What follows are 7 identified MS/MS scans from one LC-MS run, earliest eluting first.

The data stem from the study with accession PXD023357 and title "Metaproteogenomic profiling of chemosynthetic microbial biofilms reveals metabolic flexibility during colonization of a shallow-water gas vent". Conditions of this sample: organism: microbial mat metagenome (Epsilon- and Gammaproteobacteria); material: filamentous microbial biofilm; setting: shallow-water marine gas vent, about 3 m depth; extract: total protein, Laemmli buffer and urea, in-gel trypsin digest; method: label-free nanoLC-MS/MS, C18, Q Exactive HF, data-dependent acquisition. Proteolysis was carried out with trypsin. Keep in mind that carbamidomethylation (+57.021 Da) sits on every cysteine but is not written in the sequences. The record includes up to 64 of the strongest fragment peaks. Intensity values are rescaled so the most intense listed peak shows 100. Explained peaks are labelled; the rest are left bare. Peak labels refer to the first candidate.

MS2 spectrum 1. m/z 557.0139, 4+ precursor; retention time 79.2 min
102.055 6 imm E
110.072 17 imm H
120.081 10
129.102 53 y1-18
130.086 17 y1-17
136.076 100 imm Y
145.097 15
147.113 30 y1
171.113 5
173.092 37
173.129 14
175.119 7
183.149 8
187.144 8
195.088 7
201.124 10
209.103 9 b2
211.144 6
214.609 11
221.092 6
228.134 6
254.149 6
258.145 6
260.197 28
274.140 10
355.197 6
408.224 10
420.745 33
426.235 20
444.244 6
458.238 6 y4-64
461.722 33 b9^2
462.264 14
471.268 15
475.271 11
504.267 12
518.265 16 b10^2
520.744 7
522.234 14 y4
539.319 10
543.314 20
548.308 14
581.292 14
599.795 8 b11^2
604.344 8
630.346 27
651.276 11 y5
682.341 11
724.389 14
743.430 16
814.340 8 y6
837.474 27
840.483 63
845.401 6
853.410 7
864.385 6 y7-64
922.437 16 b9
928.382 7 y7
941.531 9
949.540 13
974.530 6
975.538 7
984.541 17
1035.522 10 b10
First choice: AHKGDQIGDIYVNYENNM(+15.99)K, probability 99%
Neutral mass: 2224.026 Da

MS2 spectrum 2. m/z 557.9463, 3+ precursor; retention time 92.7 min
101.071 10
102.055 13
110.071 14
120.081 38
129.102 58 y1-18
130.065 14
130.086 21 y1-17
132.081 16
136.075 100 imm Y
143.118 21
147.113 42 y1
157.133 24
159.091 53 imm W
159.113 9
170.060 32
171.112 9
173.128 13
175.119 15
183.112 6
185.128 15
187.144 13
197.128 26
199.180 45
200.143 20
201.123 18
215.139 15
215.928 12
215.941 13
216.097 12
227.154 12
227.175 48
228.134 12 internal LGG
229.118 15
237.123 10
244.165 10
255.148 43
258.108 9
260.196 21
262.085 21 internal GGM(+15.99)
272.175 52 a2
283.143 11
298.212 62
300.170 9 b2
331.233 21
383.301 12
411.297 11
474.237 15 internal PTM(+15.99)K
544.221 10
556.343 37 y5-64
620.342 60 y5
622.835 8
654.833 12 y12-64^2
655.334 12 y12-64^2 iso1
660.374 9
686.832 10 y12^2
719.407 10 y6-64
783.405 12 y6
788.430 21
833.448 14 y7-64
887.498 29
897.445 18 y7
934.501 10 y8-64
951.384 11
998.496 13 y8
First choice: WLGGM(+15.99)LTNYPTM(+15.99)KK, probability 90%
Neutral mass: 1670.817 Da

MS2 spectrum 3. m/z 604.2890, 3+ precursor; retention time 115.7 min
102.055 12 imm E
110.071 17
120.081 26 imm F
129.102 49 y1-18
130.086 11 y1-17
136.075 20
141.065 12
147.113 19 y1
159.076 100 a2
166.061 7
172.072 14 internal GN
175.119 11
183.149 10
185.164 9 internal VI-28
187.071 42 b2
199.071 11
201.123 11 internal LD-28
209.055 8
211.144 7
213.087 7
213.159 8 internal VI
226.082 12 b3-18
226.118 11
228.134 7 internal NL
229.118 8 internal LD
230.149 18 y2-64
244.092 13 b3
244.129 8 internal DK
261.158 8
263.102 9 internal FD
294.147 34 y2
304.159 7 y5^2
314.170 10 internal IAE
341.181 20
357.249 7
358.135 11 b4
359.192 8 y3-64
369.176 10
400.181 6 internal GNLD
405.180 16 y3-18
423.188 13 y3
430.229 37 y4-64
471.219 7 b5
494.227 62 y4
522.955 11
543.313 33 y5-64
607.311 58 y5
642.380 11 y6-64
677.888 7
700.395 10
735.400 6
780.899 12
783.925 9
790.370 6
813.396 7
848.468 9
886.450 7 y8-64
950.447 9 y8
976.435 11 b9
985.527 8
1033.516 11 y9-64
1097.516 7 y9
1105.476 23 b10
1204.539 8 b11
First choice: DAGNLDKFDEVIAEM(+15.99)K, probability 99%
Neutral mass: 1809.845 Da

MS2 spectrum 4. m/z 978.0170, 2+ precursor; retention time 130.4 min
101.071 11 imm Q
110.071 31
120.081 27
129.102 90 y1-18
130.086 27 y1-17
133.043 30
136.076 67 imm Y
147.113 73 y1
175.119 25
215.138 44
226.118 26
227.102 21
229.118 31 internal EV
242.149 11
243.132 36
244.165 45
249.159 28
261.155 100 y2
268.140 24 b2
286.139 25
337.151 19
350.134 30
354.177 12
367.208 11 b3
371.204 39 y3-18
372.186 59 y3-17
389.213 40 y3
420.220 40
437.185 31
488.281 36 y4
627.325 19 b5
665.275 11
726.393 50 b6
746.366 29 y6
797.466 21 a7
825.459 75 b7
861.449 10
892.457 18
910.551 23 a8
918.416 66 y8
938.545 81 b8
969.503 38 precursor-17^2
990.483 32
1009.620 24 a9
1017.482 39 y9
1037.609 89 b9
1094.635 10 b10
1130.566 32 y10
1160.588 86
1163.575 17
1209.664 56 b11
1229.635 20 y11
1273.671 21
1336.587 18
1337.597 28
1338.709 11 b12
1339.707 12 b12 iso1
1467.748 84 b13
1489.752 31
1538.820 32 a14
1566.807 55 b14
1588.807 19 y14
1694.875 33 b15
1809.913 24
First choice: (-17.03)-QRVPYVVIVGDEEVQNK, probability 99%
Neutral mass: 1954.019 Da

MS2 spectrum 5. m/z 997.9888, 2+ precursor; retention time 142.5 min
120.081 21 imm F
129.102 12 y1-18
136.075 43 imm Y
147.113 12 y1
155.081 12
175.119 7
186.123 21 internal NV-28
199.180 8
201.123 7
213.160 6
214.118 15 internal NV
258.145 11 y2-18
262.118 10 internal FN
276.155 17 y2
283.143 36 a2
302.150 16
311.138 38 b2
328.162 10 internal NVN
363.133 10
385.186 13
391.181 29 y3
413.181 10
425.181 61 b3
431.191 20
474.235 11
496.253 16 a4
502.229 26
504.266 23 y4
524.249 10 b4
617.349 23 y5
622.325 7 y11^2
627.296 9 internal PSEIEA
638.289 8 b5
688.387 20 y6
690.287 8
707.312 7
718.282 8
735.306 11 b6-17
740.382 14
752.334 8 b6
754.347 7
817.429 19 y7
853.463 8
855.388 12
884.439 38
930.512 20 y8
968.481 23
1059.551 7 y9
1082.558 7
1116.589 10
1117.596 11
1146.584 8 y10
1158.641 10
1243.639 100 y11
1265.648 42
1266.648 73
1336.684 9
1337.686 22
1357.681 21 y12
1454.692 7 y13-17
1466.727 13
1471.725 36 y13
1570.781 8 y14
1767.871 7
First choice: YFNVNNPSEIEALIDEK, probability 99%
Neutral mass: 1993.963 Da
Probably mixed in: LIPGFEAPSILTYSSQNR (2+, m/z 997.03): y1 (175.119), y6 (754.347), y7 (855.388), y8 (968.481), y11 (1265.648), y12 (1336.684)

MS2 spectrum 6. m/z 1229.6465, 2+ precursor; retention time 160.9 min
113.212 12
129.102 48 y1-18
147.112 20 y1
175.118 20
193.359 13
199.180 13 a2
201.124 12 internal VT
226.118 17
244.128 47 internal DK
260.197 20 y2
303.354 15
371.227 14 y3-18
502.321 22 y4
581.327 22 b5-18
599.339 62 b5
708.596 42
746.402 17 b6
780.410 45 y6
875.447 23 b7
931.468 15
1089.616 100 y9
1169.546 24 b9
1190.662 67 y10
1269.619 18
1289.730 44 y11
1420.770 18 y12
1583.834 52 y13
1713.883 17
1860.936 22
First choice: LLDKEFEYMVTPLVYDLELK, probability 99%
Neutral mass: 2457.278 Da

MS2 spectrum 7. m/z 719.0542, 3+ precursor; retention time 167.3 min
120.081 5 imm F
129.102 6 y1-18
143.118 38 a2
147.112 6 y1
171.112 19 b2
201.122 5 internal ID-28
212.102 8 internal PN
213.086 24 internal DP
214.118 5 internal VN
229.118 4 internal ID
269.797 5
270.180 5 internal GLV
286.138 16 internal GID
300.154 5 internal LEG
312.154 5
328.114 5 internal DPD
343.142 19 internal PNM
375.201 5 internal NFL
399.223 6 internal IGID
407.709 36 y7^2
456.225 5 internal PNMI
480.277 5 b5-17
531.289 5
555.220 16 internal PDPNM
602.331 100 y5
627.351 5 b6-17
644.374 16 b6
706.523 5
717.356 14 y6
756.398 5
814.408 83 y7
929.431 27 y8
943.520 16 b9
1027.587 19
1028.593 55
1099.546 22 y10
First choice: IGLVNFLEGIGIDPDPNMIK, probability 90%
Neutral mass: 2154.141 Da